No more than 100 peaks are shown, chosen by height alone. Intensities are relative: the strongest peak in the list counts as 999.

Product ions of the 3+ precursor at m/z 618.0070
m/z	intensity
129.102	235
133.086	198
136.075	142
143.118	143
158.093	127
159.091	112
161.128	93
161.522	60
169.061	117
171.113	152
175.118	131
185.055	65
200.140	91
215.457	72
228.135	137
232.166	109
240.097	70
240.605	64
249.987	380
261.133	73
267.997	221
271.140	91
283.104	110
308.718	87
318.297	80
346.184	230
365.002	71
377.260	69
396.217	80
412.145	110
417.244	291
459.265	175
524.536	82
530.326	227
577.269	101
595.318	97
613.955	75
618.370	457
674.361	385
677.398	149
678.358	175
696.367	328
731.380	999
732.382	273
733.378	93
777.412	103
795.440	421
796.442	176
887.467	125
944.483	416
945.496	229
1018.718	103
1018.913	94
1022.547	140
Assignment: TPIGGAAGAVIGGVGGSAIGGGR
ID confidence: good
Mods: none | Molecular formula: C78H134N26O26 | Monoisotopic mass: 1850.9963 Da | Backbone bonds with an ion: 10 of 22 | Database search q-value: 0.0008
Assignments: y1 +R at 175.12; y4 +GGG at 346.18; y5 +I at 459.27; y8 +GSA at 674.36; y9 +G at 731.38; y11 +GV at 887.47; y12 +G at 944.48; b9 at 696.37; b10 +V at 795.44; b13 +IGG at 1022.55; y1-NH3 at 158.09; b9-H2O at 678.36; b10-H2O at 777.41; a2 at 171.11; internal IGG at 228.14; internal AAGA at 271.14; y9 M+1 at 732.38; b10 M+1 at 796.44

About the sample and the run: Digested with trypsin. Run on Q Exactive, fragmented with HCD.